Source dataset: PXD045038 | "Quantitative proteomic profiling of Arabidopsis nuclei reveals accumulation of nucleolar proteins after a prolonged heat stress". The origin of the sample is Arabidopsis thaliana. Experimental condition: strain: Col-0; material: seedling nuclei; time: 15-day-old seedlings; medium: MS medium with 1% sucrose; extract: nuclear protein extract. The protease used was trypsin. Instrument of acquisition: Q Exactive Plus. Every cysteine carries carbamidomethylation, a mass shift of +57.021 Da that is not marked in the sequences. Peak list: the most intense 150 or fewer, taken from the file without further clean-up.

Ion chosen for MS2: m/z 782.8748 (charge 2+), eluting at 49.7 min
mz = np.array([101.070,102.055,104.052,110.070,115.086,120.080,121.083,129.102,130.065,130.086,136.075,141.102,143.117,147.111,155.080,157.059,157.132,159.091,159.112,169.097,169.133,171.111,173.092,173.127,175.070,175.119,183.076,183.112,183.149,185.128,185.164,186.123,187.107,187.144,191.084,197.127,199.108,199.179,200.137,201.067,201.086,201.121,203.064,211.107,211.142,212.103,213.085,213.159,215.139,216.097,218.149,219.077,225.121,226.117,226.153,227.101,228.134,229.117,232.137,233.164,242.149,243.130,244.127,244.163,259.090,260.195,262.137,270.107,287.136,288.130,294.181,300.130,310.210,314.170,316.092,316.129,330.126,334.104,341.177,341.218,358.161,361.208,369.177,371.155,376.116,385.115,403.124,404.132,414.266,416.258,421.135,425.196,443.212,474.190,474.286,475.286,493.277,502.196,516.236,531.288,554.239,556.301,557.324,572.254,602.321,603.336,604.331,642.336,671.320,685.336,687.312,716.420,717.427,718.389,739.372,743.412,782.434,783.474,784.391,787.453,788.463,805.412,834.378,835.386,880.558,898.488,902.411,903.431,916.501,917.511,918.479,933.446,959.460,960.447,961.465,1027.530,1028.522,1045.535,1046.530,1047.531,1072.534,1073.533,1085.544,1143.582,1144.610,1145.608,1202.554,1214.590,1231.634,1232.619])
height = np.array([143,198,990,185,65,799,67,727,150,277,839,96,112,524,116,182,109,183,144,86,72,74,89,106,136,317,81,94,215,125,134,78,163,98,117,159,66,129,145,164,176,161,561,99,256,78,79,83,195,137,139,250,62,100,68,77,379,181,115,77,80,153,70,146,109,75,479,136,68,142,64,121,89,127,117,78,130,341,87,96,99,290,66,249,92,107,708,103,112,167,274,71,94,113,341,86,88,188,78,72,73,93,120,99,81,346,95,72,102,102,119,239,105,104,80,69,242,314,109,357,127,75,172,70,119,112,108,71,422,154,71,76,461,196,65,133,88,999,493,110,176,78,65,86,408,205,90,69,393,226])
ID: SDMSVEEAIELVDK, probability 99%
Modified residues: none
Chemical formula: C65H109N15O27S
Theoretical neutral mass: 1563.7338 Da
Share of listed intensity explained: 43%
Bond coverage: 12 of 13
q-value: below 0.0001
Explained peaks: y1+ (147.111), y2+ (262.137), y3+ (361.208), y4+ (474.286), y5+ (603.336), y6+ (716.420), y7+ (787.453), y8+ (916.501), y9+ (1045.535), y10+ (1144.610), y11+ (1231.634), b2+ (203.064), b3+ (334.104), b4+ (421.135), y1-H2O+ (129.102), y1-NH3+ (130.086), y2-H2O+ (244.127), y8-H2O+ (898.488), y9-H2O+ (1027.530), y11-NH3+ (1214.590), b3-H2O+ (316.092), b4-H2O+ (403.124), b5-H2O+ (502.196), a2+ (175.070), internal EAI (314.170), internal EEA (330.126), internal VEE (358.161), internal EEAI (443.212), imm E (102.055), imm M (104.052), y4+ iso1 (475.286), y6+ iso1 (717.427), y7+ iso1 (788.463), y8+ iso1 (917.511), y9+ iso1 (1046.530), y9+ iso2 (1047.531), y10+ iso1 (1145.608)